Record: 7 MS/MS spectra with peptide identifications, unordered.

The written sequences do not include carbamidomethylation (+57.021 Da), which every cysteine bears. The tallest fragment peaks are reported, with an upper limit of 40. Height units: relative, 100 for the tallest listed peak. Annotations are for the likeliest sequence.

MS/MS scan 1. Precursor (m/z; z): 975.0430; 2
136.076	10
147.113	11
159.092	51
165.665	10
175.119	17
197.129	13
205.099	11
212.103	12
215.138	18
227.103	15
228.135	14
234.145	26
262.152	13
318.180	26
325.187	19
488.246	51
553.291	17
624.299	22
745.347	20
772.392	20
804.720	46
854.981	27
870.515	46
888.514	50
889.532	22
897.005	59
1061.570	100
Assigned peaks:
  147.113 y1 +K
  234.145 y2 +S
  624.299 y5 +DFQ
  1061.570 y9
  205.099 b2 +FG
  318.180 b3 +L
  888.514 b8
  870.515 b8-H2O
  325.187 internal-LPN
Best match: FGLLTDKLPNLLDFQSK - 0.90
Formula: C91H145N21O26
Precursor error: +2.3 ppm
Intensity explained: 42%
Cleavages seen: 6 of 16

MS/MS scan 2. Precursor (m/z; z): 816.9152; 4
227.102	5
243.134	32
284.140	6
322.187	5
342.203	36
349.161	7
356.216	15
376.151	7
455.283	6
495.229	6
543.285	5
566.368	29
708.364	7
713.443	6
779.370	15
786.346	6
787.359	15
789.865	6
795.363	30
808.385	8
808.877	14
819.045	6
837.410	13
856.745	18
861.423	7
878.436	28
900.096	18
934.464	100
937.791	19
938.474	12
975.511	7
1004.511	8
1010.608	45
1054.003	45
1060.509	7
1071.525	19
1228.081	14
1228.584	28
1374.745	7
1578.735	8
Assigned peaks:
  708.364 y6
  837.410 y7 +E
  934.464 y8 +P
  1071.525 y9 +H
  1054.003 y17^2
  1228.081 y20^2 +PNH
  819.045 y20^3
  856.745 y21^3 +L
  342.203 b3 +LVE
  455.283 b4 +I
  543.285 y5-H2O
  349.161 internal-PNH
  356.216 internal-EII
  1228.584 y20^2 isotope
Best match: LVEIIELPNHPWFVACQFHPEFTSTPR - 0.90
Formula: C153H222N38O40S
Precursor error: +2.8 ppm
Intensity explained: 47%
Cleavages seen: 9 of 26

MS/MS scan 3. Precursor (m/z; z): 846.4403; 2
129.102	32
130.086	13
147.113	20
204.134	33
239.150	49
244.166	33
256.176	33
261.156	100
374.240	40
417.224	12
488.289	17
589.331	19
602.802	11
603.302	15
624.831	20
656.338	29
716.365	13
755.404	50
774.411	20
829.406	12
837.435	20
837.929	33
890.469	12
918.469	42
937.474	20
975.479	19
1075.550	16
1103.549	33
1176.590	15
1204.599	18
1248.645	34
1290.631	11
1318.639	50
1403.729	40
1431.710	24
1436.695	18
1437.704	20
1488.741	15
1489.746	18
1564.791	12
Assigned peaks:
  147.113 y1 +K
  204.134 y2 +G
  261.156 y3 +G
  374.240 y4 +I
  589.331 y6 +TN
  774.411 y8 +GQ
  937.474 y9 +Y
  1436.695 y14
  256.176 b2 +VR
  656.338 b6
  755.404 b7 +V
  918.469 b8 +Y
  1103.549 b10 +GQ
  1204.599 b11 +T
  602.802 b11^2
  1318.639 b12 +N
  716.365 b13^2 +I
  1488.741 b14 +G
  129.102 y1-H2O
  130.086 y1-NH3
  239.150 b2-NH3
  890.469 a8
  1075.550 a10
  837.435 prec-H2O^2
  837.929 prec-NH3^2
  603.302 b11^2 isotope
  1437.704 y14 isotope
  1489.746 b14 isotope
Best match: VRPSSEVYGQTNIGGK - 0.99
Formula: C72H118N22O25
Precursor error: +1.3 ppm
Intensity explained: 76%
Cleavages seen: 10 of 15

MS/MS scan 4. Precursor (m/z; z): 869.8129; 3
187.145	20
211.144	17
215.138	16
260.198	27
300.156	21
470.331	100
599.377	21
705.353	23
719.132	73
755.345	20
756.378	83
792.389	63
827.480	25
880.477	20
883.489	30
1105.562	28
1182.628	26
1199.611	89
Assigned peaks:
  260.198 y2 +LK
  187.145 y3^2 +L
  470.331 y4 +P
  599.377 y5 +E
  827.480 y7 +DI
  1199.611 y10 +DEQ
  300.156 b3 +LAD
  883.489 b8
  1182.628 b11 +LGE
  211.144 internal-PL
Best match: LADDKLNLLGELIDEQDIEPLLK - 0.90
Formula: C116H195N27O40
Precursor error: +4.4 ppm
Intensity explained: 54%
Cleavages seen: 9 of 22

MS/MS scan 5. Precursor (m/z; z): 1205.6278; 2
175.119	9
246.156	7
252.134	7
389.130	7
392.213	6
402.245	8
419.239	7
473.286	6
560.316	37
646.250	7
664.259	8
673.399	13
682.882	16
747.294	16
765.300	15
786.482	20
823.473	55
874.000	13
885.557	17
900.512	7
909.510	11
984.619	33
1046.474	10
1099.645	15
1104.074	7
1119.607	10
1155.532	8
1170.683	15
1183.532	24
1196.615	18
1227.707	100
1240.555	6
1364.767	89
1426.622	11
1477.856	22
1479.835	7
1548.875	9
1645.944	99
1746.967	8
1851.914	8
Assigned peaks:
  175.119 y1 +R
  246.156 y2 +A
  402.245 y4 +GV
  473.286 y5 +A
  560.316 y6 +S
  673.399 y7 +I
  786.482 y8 +L
  885.557 y9 +V
  984.619 y10 +V
  1099.645 y11 +D
  1170.683 y12 +A
  1227.707 y13 +G
  1364.767 y14 +H
  682.882 y14^2
  1477.856 y15 +L
  1548.875 y16 +A
  1645.944 y17 +P
  823.473 y17^2
  1746.967 y18 +T
  874.000 y18^2
  909.510 y19^2 +A
  664.259 b7
  765.300 b8 +T
  1046.474 b11 +PAL
  1183.532 b12 +H
  1240.555 b13 +G
  1426.622 b15 +AD
  900.512 y19-H2O^2
  646.250 b7-H2O
  747.294 b8-H2O
  1196.615 prec-H2O^2
  389.130 internal-SGED
  419.239 internal-PALH
Best match: GFSGEDATPALHGADVVLISAGVAR - 0.99
Formula: C105H168N30O35
Precursor error: +5.1 ppm
Intensity explained: 93%
Cleavages seen: 18 of 24

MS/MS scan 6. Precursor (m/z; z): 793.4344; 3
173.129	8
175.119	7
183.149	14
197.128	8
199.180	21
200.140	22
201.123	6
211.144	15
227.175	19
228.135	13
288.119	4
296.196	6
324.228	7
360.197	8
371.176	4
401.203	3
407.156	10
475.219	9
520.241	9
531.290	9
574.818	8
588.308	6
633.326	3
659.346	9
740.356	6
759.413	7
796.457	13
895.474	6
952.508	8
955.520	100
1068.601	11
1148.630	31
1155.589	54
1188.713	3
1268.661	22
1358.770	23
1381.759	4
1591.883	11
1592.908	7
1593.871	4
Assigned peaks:
  175.119 y1 +R
  360.197 y3 +NA
  475.219 y4 +D
  588.308 y5 +L
  659.346 y6 +A
  895.474 y8 +HV
  1155.589 y10 +PY
  1268.661 y11 +L
  1381.759 y12 +I
  1591.883 y14 +PL
  796.457 y14^2
  227.175 b2 +LL
  199.180 a2
  288.119 internal-SEA
  324.228 internal-PLI
  371.176 internal-CPL
  401.203 internal-LSEA
Best match: LLLSEACPLILPYHVALDNAR - 0.99
Formula: C108H176N28O30S
Precursor error: -0.6 ppm
Intensity explained: 38%
Cleavages seen: 11 of 20

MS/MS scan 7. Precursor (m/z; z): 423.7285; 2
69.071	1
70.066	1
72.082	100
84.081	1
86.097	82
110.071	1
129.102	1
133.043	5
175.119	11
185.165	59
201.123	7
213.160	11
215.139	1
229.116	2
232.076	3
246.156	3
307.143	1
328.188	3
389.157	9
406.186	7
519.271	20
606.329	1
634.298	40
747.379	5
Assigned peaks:
  175.119 y1 +R
  246.156 y2 +A
  406.186 y3 +C
  519.271 y4 +I
  634.298 y5 +D
  747.379 y6 +L
  213.160 b2 +VL
  328.188 b3 +D
  389.157 y3-NH3
  185.165 a2
  232.076 internal-CA
  72.082 imm(V)
  86.097 imm(L/I)
  133.043 imm(C(cam))
Best match: VLDICAR - 0.99
Formula: C35H63N11O11S
Precursor error: -0.6 ppm
Intensity explained: 95%
Cleavages seen: 6 of 6

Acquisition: Peptides were produced with trypsin as the protease. The peptide ions were fragmented by HCD; the mass spectrometer was Q Exactive HF.